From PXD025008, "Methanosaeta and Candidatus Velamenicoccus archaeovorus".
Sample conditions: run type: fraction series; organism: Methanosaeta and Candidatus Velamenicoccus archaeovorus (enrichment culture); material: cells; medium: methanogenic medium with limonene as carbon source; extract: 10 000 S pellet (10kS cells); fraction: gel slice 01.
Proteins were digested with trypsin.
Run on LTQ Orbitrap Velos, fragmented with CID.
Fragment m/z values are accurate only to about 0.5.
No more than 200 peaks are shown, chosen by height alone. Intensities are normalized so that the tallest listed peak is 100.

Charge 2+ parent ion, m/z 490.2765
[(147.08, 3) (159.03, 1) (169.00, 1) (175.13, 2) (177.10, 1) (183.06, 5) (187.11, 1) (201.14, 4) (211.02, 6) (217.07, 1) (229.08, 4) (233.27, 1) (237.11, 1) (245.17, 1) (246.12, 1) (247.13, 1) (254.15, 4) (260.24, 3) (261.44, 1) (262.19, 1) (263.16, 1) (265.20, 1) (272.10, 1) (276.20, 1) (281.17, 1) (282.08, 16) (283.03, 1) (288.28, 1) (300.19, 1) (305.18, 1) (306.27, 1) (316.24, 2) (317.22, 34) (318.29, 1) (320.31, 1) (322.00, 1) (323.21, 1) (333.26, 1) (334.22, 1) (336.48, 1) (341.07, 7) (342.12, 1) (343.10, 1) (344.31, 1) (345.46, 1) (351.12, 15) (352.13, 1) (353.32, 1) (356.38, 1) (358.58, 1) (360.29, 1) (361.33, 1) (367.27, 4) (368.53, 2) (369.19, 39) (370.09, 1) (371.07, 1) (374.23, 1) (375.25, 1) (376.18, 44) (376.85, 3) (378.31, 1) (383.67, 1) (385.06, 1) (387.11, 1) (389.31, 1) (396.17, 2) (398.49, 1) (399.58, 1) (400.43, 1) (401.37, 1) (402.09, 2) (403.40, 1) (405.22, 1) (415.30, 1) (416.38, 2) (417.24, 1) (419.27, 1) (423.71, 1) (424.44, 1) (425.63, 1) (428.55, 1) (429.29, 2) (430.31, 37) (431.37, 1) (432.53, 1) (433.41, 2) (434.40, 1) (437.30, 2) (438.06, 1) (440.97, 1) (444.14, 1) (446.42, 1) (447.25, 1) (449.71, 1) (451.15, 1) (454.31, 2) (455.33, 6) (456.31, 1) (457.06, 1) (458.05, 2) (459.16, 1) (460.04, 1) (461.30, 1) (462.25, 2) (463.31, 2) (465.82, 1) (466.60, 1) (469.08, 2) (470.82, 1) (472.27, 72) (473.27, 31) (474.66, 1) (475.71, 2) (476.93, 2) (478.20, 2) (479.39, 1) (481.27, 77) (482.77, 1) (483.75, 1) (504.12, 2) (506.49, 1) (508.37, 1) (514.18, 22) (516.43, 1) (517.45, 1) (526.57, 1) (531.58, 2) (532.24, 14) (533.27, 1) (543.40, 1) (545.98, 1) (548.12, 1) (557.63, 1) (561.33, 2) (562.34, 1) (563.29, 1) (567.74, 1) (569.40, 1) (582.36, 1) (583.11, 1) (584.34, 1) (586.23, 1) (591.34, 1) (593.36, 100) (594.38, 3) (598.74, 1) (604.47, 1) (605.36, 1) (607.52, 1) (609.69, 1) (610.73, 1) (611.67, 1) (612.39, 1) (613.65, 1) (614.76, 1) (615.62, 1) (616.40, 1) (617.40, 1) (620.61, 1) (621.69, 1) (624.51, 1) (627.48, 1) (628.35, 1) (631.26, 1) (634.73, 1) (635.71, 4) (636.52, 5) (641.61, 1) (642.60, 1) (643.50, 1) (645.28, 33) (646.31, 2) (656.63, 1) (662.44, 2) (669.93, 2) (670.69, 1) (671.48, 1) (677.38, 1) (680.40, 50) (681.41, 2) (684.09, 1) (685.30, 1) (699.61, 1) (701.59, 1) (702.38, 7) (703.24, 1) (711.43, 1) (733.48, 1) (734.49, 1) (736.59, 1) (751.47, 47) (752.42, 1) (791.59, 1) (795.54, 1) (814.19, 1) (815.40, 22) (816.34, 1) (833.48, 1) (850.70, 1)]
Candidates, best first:
  EVASYLGLK, probability 99%
Modified residues: none | Elemental formula: C45H74N10O14 | Calculated mass: 978.5386 Da | Explained intensity: 63% | Backbone bonds with an ion: 7 of 8 | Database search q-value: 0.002 | Measured neutral mass: 978.538 Da | Order not fixed by the main ion series: E1-V2
Matched peaks:
ion	m/z
y1	147.08
a2	201.14
b2-H2O	211.02
b2	229.08
y2	260.24
b3-H2O	282.08
y3	317.22
b4-H2O	369.19
b4-H2O iso1	370.09
y7++	376.18
y4	430.31
y4 iso1	431.37
parent-H2O++	481.27
b5-H2O	532.24
b5-H2O iso1	533.27
y5	593.36
y5 iso1	594.38
b6-H2O	645.28
b6-H2O iso1	646.31
y6-H2O	662.44
y6	680.40
y6 iso1	681.41
b7-H2O	702.38
b7-H2O iso1	703.24
y7	751.47
y7 iso1	752.42
b8-H2O	815.40
b8-H2O iso1	816.34